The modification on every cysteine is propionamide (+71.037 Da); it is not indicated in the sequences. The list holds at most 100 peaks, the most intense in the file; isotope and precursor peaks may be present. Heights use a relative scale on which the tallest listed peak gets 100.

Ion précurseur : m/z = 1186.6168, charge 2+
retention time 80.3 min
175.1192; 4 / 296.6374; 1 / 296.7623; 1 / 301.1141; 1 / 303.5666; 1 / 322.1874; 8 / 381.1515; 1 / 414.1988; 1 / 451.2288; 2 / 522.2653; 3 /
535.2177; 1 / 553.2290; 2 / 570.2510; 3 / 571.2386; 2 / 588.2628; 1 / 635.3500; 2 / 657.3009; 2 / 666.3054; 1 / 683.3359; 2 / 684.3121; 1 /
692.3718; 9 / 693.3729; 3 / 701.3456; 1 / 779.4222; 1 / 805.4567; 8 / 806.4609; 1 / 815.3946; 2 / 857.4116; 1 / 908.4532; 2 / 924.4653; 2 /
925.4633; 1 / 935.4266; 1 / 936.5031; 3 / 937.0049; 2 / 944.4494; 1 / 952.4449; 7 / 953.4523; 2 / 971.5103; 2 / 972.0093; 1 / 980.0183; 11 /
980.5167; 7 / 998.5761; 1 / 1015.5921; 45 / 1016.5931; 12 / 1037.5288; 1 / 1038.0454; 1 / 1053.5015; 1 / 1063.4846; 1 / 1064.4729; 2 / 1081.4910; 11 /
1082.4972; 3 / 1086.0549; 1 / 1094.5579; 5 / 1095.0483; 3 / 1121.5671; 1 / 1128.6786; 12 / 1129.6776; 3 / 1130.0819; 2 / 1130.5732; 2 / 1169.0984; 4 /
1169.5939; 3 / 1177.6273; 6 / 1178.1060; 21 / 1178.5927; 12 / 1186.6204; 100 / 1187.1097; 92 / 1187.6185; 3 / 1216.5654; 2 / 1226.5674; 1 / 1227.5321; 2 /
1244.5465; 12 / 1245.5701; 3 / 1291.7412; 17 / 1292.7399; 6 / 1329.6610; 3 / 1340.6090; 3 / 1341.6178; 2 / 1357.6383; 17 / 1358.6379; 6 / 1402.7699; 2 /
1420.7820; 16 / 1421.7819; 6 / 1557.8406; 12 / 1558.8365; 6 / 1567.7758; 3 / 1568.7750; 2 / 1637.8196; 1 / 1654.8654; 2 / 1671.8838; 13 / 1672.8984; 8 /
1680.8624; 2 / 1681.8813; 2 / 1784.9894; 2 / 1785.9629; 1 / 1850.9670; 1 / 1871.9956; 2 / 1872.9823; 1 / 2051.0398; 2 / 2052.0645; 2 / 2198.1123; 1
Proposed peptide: IANDSSINHEYLPILGLAEFR (99%)
Molecular formula: C107H166N28O33
Calculated mass: 2371.2172 Da
Bonds covered: 19 of 20
From protein: Aspartate aminotransferase, cytoplasmic (GOT1, P33097)
Protein positions: 61-81
Protein's organism: Bos taurus
Order taken from the database: P13-I14
Assigned peaks: 175.1192 -> y1, 301.1141 -> int. AND, 322.1874 -> y2, 381.1515 -> int. NHE, 414.1988 -> b4, 451.2288 -> y3, 522.2653 -> y4, 570.2510 -> b6-H2O, 571.2386 -> b6-NH3, 588.2628 -> b6, 635.3500 -> y5, 683.3359 -> b7-H2O, 684.3121 -> b7-NH3, 692.3718 -> y6, 693.3729 -> y6 13C, 701.3456 -> b7, 779.4222 -> y13++, 805.4567 -> y7, 806.4609 -> y7 13C, 815.3946 -> b8, 935.4266 -> b9-NH3, 936.5031 -> y16++, 937.0049 -> y16++ 13C, 952.4449 -> b9, 953.4523 -> b9 13C, 971.5103 -> y17-NH3++, 972.0093 -> y17-NH3++ 13C, 980.0183 -> y17++, 980.5167 -> y17++ 13C, 998.5761 -> y9-NH3, 1015.5921 -> y9, 1016.5931 -> y9 13C, 1037.5288 -> y18++, 1053.5015 -> a10, 1063.4846 -> b10-H2O, 1064.4729 -> b10-NH3, 1081.4910 -> b10, 1082.4972 -> b10 13C, 1086.0549 -> y19-NH3++, 1094.5579 -> y19++, 1121.5671 -> y20-NH3++, 1128.6786 -> y10, 1129.6776 -> y10 13C, 1130.0819 -> y20++, 1178.1060 -> p-NH3++, 1186.6204 -> p++, 1216.5654 -> a11, 1227.5321 -> b11-NH3, 1244.5465 -> b11, 1291.7412 -> y11, 1292.7399 -> y11 13C, 1340.6090 -> b12-NH3, 1341.6178 -> b12-NH3 13C, 1357.6383 -> b12, 1358.6379 -> b12 13C, 1402.7699 -> y12-H2O, 1420.7820 -> y12, 1421.7819 -> y12 13C, 1557.8406 -> y13, 1558.8365 -> y13 13C, 1567.7758 -> b14, 1568.7750 -> b14 13C, 1654.8654 -> y14-NH3, 1671.8838 -> y14, 1672.8984 -> y14 13C, 1680.8624 -> b15, 1784.9894 -> y15, 1850.9670 -> b17, 1871.9956 -> y16, 2051.0398 -> b19, 2198.1123 -> b20

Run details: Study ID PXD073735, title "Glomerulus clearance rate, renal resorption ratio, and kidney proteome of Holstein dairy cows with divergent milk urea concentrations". In terms of species, the sample is from Bos taurus. Conditions of this sample: strain: German Holstein; material: kidney cortex and medulla; medium: total mixed ration, 15% crude protein. The peptides result from digestion with trypsin. What were the spectra measured on? Q Exactive HF.